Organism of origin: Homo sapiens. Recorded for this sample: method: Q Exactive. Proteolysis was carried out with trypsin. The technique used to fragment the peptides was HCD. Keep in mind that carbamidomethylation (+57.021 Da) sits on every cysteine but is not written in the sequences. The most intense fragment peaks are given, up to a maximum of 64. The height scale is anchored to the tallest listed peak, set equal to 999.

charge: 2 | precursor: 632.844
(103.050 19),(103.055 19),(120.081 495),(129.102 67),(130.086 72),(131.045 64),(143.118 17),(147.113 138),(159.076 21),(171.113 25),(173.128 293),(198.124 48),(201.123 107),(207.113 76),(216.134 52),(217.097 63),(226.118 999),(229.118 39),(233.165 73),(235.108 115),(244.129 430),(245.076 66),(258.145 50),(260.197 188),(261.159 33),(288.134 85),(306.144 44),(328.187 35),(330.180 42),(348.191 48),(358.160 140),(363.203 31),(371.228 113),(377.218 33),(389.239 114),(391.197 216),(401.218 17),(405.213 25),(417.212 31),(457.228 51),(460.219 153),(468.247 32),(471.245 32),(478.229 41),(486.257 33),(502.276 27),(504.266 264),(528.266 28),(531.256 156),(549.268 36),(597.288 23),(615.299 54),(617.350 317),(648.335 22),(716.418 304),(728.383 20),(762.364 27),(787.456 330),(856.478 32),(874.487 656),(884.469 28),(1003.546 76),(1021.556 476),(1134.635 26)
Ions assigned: 103.05 -> a1+, 120.08 -> F immonium, 129.10 -> y1-H2O+, 130.09 -> y1-NH3+, 131.05 -> b1+, 143.12 -> int. AV-CO, 147.11 -> y1+, 159.08 -> int. SA, 171.11 -> int. AV, 201.12 -> int. LD-CO, 207.11 -> int. FS-CO, 216.13 -> a2+, 217.10 -> int. FS-H2O, 226.12 -> b2-H2O+, 229.12 -> int. LD, 233.17 -> int. IF-CO, 235.11 -> int. FS, 244.13 -> b2+, 245.08 -> int. DE, 258.15 -> int. SAV, 260.20 -> y2+, 261.16 -> int. IF, 288.13 -> int. FSA-H2O, 306.14 -> int. FSA, 328.19 -> int. VLD, 330.18 -> int. IFS-H2O, 348.19 -> int. IFS, 358.16 -> int. LDE, 363.20 -> a3+, 371.23 -> y3-H2O+, 389.24 -> y3+, 391.20 -> b3+, 405.21 -> int. FSAV, 457.23 -> int. VLDE, 460.22 -> b4-H2O+, 471.25 -> int. LDEL, 478.23 -> b4+, 486.26 -> y4-H2O+, 502.28 -> y9-H2O++, 504.27 -> y4+, 531.26 -> b5-H2O+, 549.27 -> b5+, 617.35 -> y5+, 648.34 -> b6+, 716.42 -> y6+, 787.46 -> y7+, 856.48 -> y8-H2O+, 874.49 -> y8+, 1003.55 -> y9-H2O+, 1021.56 -> y9+, 1134.64 -> y10+
Best match: [+43.0058]-SIFSAVLDELK
Confidence: firm, 99%
Molecular formula: C57H93N13O19
Calculated mass: 1263.6711 Da
Intensity explained: 92%
Backbone bonds with an ion: 10 of 10
From protein: Carbamoyl-phosphate synthase [ammonia], mitochondrial (CPS1, P31327)
Position in protein: 1090-1100
Order not shown by the fragments: none